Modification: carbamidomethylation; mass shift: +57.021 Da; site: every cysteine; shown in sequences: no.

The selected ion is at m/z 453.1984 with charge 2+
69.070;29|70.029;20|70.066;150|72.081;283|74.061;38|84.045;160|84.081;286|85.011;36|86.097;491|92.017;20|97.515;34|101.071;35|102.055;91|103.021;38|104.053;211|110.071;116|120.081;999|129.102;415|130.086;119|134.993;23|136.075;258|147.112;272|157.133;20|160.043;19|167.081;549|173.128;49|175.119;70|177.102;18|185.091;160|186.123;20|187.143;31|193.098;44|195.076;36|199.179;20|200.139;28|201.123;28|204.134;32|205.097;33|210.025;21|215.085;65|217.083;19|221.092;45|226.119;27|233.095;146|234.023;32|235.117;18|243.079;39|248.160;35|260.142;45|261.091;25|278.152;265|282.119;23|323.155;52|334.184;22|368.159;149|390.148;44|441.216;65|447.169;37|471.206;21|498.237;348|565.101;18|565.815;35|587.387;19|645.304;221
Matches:
- EMFGYMK, probability 99%
Mass error: -0.1 ppm
Bond coverage: 5 of 6
Measured neutral mass: 904.382 Da
Stretches of unproven order: E1-M2
Labelled peaks:
69.070;29 "?"|70.029;20 "?"|70.066;150 "?"|72.081;283 "?"|74.061;38 "?"|84.045;160 "immonium E-H2O"|84.081;286 "immonium K-NH3"|85.011;36 "?"|86.097;491 "?"|92.017;20 "?"|97.515;34 "?"|101.071;35 "?"|102.055;91 "a1"|103.021;38 "?"|104.053;211 "immonium M"|110.071;116 "?"|120.081;999 "immonium F"|129.102;415 "y1-H2O"|130.086;119 "y1-NH3"|134.993;23 "?"|136.075;258 "immonium Y"|147.112;272 "y1"|157.133;20 "?"|160.043;19 "?"|167.081;549 "?"|173.128;49 "?"|175.119;70 "?"|177.102;18 "internal FG-CO"|185.091;160 "?"|186.123;20 "?"|187.143;31 "?"|193.098;44 "internal GY-CO"|195.076;36 "?"|199.179;20 "?"|200.139;28 "?"|201.123;28 "?"|204.134;32 "?"|205.097;33 "internal FG"|210.025;21 "?"|215.085;65 "?"|217.083;19 "?"|221.092;45 "internal GY"|226.119;27 "?"|233.095;146 "a2"|234.023;32 "?"|235.117;18 "?"|243.079;39 "b2-H2O"|248.160;35 "?"|260.142;45 "y2-H2O"|261.091;25 "b2"|278.152;265 "y2"|282.119;23 "?"|323.155;52 "y5^2"|334.184;22 "?"|368.159;149 "internal FGY"|390.148;44 "b3-H2O"|441.216;65 "y3"|447.169;37 "b4-H2O"|471.206;21 "?"|498.237;348 "y4"|565.101;18 "?"|565.815;35 "?"|587.387;19 "?"|645.304;221 "y5"

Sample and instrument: The study's record names Homo sapiens and Mus musculus. Digestion of the proteins employed trypsin. For these measurements the instrument was Q Exactive.